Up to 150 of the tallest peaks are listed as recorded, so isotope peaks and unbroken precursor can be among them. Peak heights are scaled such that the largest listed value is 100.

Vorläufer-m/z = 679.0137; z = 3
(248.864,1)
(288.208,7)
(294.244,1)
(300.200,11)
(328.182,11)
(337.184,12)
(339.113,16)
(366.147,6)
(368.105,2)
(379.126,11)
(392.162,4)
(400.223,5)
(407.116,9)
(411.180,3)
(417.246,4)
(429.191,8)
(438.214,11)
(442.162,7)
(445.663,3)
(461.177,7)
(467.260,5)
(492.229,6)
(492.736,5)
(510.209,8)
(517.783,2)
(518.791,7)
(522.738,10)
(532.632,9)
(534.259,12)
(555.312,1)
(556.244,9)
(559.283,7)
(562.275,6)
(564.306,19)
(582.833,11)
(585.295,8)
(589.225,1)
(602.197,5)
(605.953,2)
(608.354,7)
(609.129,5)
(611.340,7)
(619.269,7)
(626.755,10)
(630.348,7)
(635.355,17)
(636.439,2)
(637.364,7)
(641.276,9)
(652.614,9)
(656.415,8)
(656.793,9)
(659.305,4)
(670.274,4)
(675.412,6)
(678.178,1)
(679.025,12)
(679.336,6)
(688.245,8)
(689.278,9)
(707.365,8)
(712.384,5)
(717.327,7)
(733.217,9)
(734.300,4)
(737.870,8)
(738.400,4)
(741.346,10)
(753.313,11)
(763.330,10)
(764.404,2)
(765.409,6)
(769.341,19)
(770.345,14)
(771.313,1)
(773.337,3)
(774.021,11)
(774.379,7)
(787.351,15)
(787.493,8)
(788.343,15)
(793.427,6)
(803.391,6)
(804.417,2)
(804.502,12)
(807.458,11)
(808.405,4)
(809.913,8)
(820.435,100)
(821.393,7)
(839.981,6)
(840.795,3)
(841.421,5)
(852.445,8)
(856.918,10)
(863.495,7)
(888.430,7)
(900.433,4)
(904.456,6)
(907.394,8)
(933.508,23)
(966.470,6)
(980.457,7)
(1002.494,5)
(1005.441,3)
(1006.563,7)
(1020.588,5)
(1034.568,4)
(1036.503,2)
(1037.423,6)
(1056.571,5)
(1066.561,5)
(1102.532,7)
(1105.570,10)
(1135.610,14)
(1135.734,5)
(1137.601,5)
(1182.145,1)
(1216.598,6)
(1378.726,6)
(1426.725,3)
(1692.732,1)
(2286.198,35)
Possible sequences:
* ENESLDVITTIGQAFELR | confident, 99%
Mods: none; Calculated monoisotopic mass: 2034.0269 Da; Share of listed intensity explained: 27%; Measured neutral mass: 2034.019 Da
What each peak is: y2 = 288.208; y3 = 417.246; y4 = 564.306; y5 = 635.355; y7 = 820.435; y8 = 933.508; y8++ = 467.260; y9 = 1034.568; y9++ = 517.783; y10 = 1135.610; b7 = 787.351; b8 = 900.433; b10 = 1102.532; y3-NH3 = 400.223; b4-H2O = 442.162; b6-H2O = 670.274; b7-H2O = 769.341; b7-H2O 13C = 770.345

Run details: The sample derives from Adineta vaga. Cleavage enzyme: trypsin. The experiment used timsTOF Pro as its mass spectrometer.